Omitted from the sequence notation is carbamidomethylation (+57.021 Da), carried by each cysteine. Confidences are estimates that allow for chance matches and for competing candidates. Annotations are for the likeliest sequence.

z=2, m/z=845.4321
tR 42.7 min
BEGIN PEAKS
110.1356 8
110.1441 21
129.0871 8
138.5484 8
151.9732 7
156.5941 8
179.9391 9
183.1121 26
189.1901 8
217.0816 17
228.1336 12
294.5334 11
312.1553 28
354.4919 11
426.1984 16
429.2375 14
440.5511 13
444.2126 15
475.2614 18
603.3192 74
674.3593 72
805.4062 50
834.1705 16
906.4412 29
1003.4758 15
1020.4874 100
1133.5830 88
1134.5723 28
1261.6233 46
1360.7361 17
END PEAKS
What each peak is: {"y10": 1020.4874, "y11": 1133.5830, "y6": 603.3192, "y7": 674.3593, "y8": 805.4062, "y12": 1261.6233, "y9": 906.4412, "b3-H2O": 312.1553, "b2-H2O": 183.1121, "y4": 475.2614, "int. SE": 217.0816, "y10-NH3": 1003.4758, "b4": 429.2375, "int. VQ": 228.1336}
Ranking:
1. ISEVQLNTMAGASVNR [confident]
PTMs: none | Molecular formula: C69H120N22O25S | Theoretical neutral mass: 1688.8516 Da | Mass error: -1.1 ppm | Intensity explained: 74% | Cleavages seen: 8 of 15 | Precursor neutral mass: 1688.850 Da | Residues whose order the peaks leave open: I1-V4, G11-A12, S13-R16

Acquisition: The biological source of the sample is Homo sapiens. The fragmentation method was HCD.